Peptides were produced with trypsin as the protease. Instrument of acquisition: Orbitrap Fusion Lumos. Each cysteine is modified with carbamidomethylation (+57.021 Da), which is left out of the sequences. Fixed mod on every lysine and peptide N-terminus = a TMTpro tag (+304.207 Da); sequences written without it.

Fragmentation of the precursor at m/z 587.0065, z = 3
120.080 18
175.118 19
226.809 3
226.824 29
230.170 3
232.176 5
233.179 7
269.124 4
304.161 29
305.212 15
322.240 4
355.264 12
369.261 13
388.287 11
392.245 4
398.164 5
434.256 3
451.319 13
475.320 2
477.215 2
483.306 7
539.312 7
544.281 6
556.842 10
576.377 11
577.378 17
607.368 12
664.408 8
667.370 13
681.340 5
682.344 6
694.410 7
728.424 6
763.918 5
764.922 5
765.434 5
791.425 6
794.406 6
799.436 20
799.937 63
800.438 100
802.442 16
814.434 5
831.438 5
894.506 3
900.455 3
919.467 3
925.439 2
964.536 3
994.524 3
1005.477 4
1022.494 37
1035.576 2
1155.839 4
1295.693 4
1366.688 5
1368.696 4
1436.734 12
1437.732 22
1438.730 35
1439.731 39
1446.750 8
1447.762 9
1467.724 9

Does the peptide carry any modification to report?
No, there is none to report.

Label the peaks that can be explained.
[(120.080, "Imm-F"), (175.118, "y_1"), (304.161, "y_2"), (305.212, "intact tag"), (369.261, "b_1^2"), (477.215, "int(PMFT)"), (483.306, "b_3^2"), (556.842, "b_4^2"), (607.368, "b_5^2"), (728.424, "b_7^2"), (794.406, "y_6"), (925.439, "y_7"), (1005.477, "y_8-NH3"), (1022.494, "y_8")]

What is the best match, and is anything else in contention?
{"KPMFTLEER": "99%"}

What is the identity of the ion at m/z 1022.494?
Ion y_8 is the peak at m/z 1022.494: the last 8 residues (PMFTLEER), charge 1+.

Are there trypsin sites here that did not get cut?
Missed cleavages: none.

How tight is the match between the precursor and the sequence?
Since the calculated m/z is 587.0071, the error works out to -1.1 ppm.

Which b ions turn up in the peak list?
b1, b3, b4, b5 and b7.